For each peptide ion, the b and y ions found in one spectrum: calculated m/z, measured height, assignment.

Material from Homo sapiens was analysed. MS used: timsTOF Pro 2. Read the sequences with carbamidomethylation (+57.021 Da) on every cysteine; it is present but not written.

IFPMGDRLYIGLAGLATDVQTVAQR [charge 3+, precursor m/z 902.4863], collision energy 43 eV
374.2146 999 y3
473.2831 450 y4
574.3307 260 y5
665.3597 100 y13^2
688.8734 250 b12^2
702.3893 529 y6
724.3920 629 b13^2
801.4577 509 y7
916.4847 340 y8
1017.5323 679 y9
1066.5641 120 b20^2
1088.5695 430 y10
1093.5499 100 b9
1223.1495 460 y23^2
1258.6750 100 y12
1263.6554 200 b11
1296.6837 290 y24^2
1329.7122 140 y13
1376.7395 100 b12
1504.7981 100 b14
1617.8822 120 b15

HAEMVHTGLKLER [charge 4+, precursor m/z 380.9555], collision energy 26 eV
304.1616 805 y2
338.1459 611 b3
417.2456 999 y3
469.1864 477 b4
545.3406 731 y4
568.2548 194 b5
658.4246 358 y5
715.4461 671 y6
816.4938 731 y7

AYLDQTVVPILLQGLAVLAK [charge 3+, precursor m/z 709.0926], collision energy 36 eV
430.3024 461 y4
501.3395 653 y5
671.4451 999 y7
1025.6718 692 y10
1138.7559 403 y11

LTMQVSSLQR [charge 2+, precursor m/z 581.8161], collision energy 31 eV
346.1795 315 b3
416.2616 110 y3
474.2381 220 b4
503.2936 307 y4
573.3065 401 b5
590.3256 999 y5
689.3940 268 y6
817.4526 425 y7
948.4931 244 y8
1049.5408 315 y9

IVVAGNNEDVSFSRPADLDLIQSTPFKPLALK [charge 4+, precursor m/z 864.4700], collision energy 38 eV
213.1598 676 b2
312.2282 676 b3
383.2653 88 b4
440.2867 316 b5
457.2971 419 y8^2
507.8210 323 y9^2
541.3708 397 y5
554.3297 95 b6
615.3663 287 y11^2
668.3726 81 b7
669.4658 95 y6
785.9638 330 y14^2
797.4152 184 b8
816.5342 338 y7
842.5058 330 y15^2
913.5870 999 y8
984.0642 242 y18^2
1011.5106 250 b10
1014.6346 316 y9
1101.6666 433 y10
1105.6309 176 y20^2
1179.1650 162 y21^2
1229.7252 206 y11
1272.2152 73 y23^2
1342.8093 88 y12
1598.3379 257 b30^2

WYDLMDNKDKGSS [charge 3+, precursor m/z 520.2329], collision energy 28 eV
491.2189 454 y9^2
493.2253 599 y5
547.7610 454 y10^2
591.2502 182 b9^2
605.2744 182 y11^2
621.3203 781 y6
686.8061 182 y12^2
735.3632 182 y7
850.3901 999 y8
981.4306 708 y9

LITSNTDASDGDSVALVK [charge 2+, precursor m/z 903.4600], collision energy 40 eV
415.2551 999 b4
430.3024 560 y4
529.2980 454 b5
616.4028 333 y6
745.3727 681 b7
788.4512 151 y8
903.4418 424 b9
903.4782 151 y9
990.5102 151 y10
1061.5474 379 y11
1176.5742 469 y12
1277.6219 333 y13
1579.7446 379 y16
1659.8071 166 b17

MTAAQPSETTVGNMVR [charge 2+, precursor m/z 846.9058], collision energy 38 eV
304.1326 475 b3
375.1697 901 b4
503.2282 999 b5
519.2708 317 y4
576.2922 146 y5
675.3607 305 y6
687.3130 804 b7
776.4083 292 y7
877.4560 122 y8
1093.5306 134 y10
1117.5194 378 b11
1190.5834 719 y11
1318.6420 536 y12

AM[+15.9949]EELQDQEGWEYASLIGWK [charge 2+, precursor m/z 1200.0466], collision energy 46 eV
390.2136 581 y3
477.1650 472 b4
503.2976 999 y4
590.2490 454 b5
616.3817 690 y5
703.4138 854 y6
718.3076 454 b6
937.5142 472 y8
1066.5568 182 y9
1090.4358 182 b9
1309.6576 599 y11
1333.5365 363 b11
1625.6425 182 b13
1681.7856 182 y14

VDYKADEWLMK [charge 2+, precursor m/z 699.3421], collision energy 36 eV
278.1533 528 y2
391.2374 575 y3
506.2609 254 b4
577.2980 104 b5
577.3167 104 y4
706.3593 434 y5
821.3676 207 b7
821.3862 528 y6
892.4233 999 y7
1007.4469 424 b8
1020.5182 122 y8
1120.5310 132 b9
1183.5817 254 y9
1251.5714 94 b10
1298.6085 113 y10

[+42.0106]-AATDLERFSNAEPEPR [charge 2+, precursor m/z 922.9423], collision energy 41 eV
272.1717 466 y2
498.2671 866 y4
514.2507 466 b5
627.3097 999 y5
1046.4901 799 y9
1147.5378 289 b10
1347.6176 555 b12
1573.7129 266 b14

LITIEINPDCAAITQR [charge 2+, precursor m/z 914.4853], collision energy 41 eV
227.1754 241 b2
303.1775 187 y2
328.2231 260 b3
404.2252 377 y3
441.3072 288 b4
517.3093 152 y4
570.3497 703 b5
588.3464 202 y5
659.3835 124 y6
683.4338 202 b6
797.4767 155 b7
819.4141 229 y7
934.4411 39 y8
1009.5565 43 b9
1031.4939 999 y9
1145.5367 871 y10
1258.6208 245 y11
1311.6613 163 b12
1387.6635 187 y12
1424.7454 93 b13
1500.7476 89 y13
1601.7952 190 y14